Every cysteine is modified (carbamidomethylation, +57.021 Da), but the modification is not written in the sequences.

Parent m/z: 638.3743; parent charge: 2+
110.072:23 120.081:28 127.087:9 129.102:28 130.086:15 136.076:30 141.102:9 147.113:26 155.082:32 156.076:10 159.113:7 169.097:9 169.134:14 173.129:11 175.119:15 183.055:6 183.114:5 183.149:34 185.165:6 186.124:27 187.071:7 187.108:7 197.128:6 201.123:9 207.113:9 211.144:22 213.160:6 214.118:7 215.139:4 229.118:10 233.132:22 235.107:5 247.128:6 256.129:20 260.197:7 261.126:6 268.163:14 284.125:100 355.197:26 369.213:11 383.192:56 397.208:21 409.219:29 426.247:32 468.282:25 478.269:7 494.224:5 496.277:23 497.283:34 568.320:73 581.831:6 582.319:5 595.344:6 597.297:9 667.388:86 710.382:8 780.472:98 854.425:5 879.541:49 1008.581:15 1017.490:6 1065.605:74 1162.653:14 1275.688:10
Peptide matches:
1) LPGEVLVAAPGPR (prob. 0.99)
Chemical formula: C58H98N16O16; Backbone bonds with an ion: 10 of 12
Peaks accounted for: 284.125 [internal-PGE]; 780.472 [y8]; 667.388 [y7]; 1065.605 [y11]; 568.320 [y6]; 383.192 [internal-PGEV]; 879.541 [y9]; 497.283 [y5]; 183.149 [a2]; 426.247 [y4]; 155.082 [internal-PG]; 409.219 [y4-NH3]; 468.282 [a5]; 496.277 [b5]; 211.144 [b2]; 397.208 [b4]; 175.119 [y1]; 1008.581 [y10]; 1162.653 [y12]; 268.163 [b3]; 369.213 [a4]; 229.118 [internal-EV]; 127.087 [internal-PG-CO]; 201.123 [internal-EV-CO]; 169.097 [internal-AP]; 141.102 [internal-AP-CO]; 478.269 [b5-H2O]; 187.071 [internal-GE]; 595.344 [internal-PGEVLV]; 581.831 [y12^2]; 213.160 [internal-VL]; 185.165 [internal-VL-CO]

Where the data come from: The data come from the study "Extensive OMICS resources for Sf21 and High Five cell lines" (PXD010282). Species in the dataset: Spodoptera frugiperda and Trichoplusia ni. Sample details: strain: Sf21; material: cells; extract: tryptic peptides, high pH reversed-phase prefractionated; method: MaxQuant Andromeda peak list, HCD FTMS. The protein sample was treated with trypsin for digestion. The peak lists were processed by MaxQuant, which moves fragments of known charge to their 1+ m/z.